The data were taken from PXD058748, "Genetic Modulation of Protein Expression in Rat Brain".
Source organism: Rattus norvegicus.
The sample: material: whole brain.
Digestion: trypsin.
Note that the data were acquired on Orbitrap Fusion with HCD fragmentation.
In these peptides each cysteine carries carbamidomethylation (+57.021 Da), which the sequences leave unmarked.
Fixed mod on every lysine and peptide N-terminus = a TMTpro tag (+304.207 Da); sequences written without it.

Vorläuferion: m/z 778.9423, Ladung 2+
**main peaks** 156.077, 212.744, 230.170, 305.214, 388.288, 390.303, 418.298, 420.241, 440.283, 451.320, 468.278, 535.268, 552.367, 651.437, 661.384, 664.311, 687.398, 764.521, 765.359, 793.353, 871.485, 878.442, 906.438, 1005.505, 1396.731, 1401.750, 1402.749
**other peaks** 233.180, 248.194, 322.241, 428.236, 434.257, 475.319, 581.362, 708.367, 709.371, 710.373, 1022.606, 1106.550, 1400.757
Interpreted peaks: 451.320 -> y1 +K; 552.367 -> y2 +T; 651.437 -> y3 +V; 764.521 -> y4 +L; 1022.606 -> y6 +EE; 420.241 -> b1 +D; 535.268 -> b2 +D; 664.311 -> b3 +E; 793.353 -> b4 +E; 906.438 -> b5 +L; 1005.505 -> b6 +V; 1106.550 -> b7 +T; 765.359 -> a4; 878.442 -> a5; 305.214 -> intact tag
Likeliest peptide: DDEELVTK (90%)
Mods: only the fixed ones
Theoretical neutral mass: 1555.8590 Da
Intensity explained: 57%
Bonds covered: 7 of 7
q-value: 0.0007